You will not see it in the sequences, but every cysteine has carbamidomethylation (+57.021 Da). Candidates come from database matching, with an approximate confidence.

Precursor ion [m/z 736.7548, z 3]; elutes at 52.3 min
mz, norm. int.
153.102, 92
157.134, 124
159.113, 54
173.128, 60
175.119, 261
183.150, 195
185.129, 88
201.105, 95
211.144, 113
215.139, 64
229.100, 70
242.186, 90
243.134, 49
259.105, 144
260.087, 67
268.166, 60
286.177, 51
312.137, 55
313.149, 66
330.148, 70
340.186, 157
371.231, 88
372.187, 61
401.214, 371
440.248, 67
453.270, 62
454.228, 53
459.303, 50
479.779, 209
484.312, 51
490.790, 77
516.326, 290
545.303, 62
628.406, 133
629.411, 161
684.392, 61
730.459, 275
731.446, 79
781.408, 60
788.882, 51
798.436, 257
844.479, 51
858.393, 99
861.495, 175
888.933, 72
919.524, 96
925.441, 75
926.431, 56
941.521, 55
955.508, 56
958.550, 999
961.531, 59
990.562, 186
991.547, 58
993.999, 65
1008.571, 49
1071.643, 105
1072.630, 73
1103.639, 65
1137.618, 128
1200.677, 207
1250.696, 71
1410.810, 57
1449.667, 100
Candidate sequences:
1) LKELAENPIELPMTIGGVKR: 99%
Elemental formula: C98H170N26O29S; Monoisotopic mass: 2207.2348 Da; Explained intensity: 70%; Observed mass: 2207.243 Da; Order taken from the database: L1-K2, A5-E6, P8-I9, G17-K19
Fragment assignments: LA-CO internal = 157.134; y1 = 175.119; PI-CO internal = 183.150; LA internal = 185.129; PM-CO internal = 201.105; PI internal = 211.144; TI internal = 215.139; PM internal = 229.100; b2 = 242.186; EL internal = 243.134; PMT-H2O internal = 312.137; PMT internal = 330.148; PIE internal = 340.186; b3 = 371.231; PIEL internal = 453.270; ENPI internal = 454.228; y4 = 459.303; y9 2+ = 479.779; b4 = 484.312; y5 = 516.326; y6 = 629.411; b6 = 684.392; y7 = 730.459; b7-NH3 = 781.408; b7 = 798.436; y8-NH3 = 844.479; y8 = 861.495; y17 2+ = 919.524; y9-NH3 = 941.521; y9 = 958.550; b9-H2O = 990.562; b9-NH3 = 991.547; b9 = 1008.571; y10 = 1071.643; b10 = 1137.618; y11 = 1200.677; b11 = 1250.696; y13 = 1410.810

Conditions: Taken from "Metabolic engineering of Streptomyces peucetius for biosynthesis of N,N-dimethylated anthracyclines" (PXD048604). Organism of origin: Streptomyces peucetius subsp. caesius. Proteins were cut into peptides with trypsin. Mass spectrometer: Q Exactive HF. Fragmentation method: HCD.